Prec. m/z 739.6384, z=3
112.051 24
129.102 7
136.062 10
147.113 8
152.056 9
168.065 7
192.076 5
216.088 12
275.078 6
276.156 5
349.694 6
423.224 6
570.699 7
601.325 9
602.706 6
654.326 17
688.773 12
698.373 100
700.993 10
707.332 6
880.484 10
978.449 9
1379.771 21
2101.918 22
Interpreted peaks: y1 147.11, y2 276.16, y5 601.33, y6 698.37, y6^2+ 349.69, y8 978.45, b9^2+ 570.70, y1-H2O 129.10, y8-H3PO4 880.48, internal PPID 423.22
Top hit: QKNS[+79.9663]DEEDNVS[+79.9663]LPPIDEK, probability 0.90
Explained intensity: 50%; Bond coverage: 6 of 17; Protein match: Annexin (A0A913YRV5); Position in protein: 202-219; Organism: Exaiptasia diaphana; Observed mass: 2215.893 Da; Residues whose order the peaks leave open: Q1-N9, S11-L12, P14-D16

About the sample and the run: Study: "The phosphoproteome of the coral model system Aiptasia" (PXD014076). Material from Exaiptasia diaphana was analysed. The protein sample was treated with trypsin for digestion. Charge deconvolution was applied to those fragments whose charge was readable.